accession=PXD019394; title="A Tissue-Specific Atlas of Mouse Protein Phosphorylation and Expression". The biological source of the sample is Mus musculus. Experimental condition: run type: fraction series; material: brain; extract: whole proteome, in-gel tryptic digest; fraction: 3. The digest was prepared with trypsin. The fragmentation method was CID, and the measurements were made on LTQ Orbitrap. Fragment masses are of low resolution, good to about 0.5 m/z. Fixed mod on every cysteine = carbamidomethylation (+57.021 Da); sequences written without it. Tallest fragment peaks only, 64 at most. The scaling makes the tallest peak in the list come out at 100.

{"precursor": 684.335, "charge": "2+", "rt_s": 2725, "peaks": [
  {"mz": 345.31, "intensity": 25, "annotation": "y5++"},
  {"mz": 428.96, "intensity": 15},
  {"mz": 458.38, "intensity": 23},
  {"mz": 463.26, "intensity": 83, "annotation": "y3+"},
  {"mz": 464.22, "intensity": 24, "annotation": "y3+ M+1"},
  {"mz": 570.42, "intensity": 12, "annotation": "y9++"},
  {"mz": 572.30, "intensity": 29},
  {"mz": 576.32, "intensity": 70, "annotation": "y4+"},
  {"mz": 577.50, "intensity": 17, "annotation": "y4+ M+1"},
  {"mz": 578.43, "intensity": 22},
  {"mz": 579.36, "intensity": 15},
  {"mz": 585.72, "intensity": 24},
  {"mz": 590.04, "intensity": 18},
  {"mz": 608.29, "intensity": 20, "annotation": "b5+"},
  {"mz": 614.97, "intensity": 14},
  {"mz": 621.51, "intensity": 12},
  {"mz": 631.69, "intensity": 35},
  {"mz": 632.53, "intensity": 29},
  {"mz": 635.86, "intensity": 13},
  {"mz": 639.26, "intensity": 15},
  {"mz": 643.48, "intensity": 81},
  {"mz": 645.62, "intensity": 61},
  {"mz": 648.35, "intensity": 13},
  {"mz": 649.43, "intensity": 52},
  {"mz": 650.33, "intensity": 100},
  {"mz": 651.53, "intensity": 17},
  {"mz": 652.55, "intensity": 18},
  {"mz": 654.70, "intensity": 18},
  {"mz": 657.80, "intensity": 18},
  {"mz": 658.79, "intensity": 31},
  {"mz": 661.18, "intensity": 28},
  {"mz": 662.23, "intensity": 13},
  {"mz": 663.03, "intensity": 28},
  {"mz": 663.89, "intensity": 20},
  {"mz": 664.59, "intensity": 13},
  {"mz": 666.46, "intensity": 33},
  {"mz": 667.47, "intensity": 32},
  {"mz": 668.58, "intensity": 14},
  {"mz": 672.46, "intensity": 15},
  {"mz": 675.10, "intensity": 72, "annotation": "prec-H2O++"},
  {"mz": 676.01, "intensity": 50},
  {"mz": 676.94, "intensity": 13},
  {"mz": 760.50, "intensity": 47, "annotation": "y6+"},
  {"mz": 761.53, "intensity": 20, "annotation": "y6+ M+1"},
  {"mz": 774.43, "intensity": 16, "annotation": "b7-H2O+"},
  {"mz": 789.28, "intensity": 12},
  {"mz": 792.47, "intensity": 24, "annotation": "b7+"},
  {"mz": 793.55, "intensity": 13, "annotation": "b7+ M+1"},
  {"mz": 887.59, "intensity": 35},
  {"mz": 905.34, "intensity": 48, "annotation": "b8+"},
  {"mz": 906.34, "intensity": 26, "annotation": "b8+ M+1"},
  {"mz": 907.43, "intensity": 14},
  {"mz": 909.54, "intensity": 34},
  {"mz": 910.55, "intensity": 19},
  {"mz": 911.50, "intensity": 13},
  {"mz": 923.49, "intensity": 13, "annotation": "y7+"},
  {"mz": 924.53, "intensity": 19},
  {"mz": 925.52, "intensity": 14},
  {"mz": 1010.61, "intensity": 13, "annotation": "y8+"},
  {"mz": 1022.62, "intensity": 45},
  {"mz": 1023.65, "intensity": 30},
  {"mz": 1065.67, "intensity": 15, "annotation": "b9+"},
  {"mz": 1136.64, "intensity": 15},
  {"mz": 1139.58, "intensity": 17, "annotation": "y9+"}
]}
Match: VEESYALLCQR, 99%
Formula: C58H94N16O20S; Calculated mass: 1366.6551 Da; Share of listed intensity explained: 33%; Bonds covered: 8 of 10; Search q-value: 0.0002; Organism: Mus musculus; Stretches of unproven order: V1-E2, Q10-R11